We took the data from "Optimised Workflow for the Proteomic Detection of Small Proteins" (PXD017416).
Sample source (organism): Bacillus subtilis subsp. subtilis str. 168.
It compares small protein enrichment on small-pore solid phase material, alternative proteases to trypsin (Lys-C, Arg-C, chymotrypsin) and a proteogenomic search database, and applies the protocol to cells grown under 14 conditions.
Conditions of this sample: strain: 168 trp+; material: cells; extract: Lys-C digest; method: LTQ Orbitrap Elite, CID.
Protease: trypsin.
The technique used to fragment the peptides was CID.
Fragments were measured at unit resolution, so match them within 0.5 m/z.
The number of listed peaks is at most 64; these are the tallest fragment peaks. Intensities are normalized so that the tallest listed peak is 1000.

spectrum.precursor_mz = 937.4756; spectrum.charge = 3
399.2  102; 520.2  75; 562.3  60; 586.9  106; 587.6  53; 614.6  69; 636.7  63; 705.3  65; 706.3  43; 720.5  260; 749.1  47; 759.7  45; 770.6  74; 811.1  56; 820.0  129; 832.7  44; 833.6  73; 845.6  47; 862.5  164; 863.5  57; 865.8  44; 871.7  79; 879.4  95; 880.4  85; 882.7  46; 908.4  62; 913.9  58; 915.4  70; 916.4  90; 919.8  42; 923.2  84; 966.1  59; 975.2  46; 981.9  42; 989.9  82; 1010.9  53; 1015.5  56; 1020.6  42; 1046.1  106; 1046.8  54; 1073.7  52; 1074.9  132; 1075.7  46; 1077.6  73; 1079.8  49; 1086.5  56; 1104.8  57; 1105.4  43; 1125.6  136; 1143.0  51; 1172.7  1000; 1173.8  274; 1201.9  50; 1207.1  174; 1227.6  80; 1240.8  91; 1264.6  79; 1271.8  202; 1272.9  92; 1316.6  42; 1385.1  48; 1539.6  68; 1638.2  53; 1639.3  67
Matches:
  [+43.0058]-AGNLYTQAASATAYLVPEILSIEEDK (0.80)
  something else (0.20)
Peak identities:
b4	399.2
y4	520.2
b5	562.3
y10²⁺	586.9
y6	720.5
b15²⁺	770.6
b16-H2O²⁺	811.1
b16²⁺	820.0
y7	833.6
b8-NH3	845.6
b8	862.5
b8 M+1	863.5
y18-H2O²⁺	966.1
y18²⁺	975.2
b19²⁺	989.9
b10	1020.6
b20²⁺	1046.1
b11-H2O	1073.7
y20²⁺	1074.9
y10	1172.7
y10 M+1	1173.8
y22²⁺	1207.1
y11	1271.8
y11 M+1	1272.9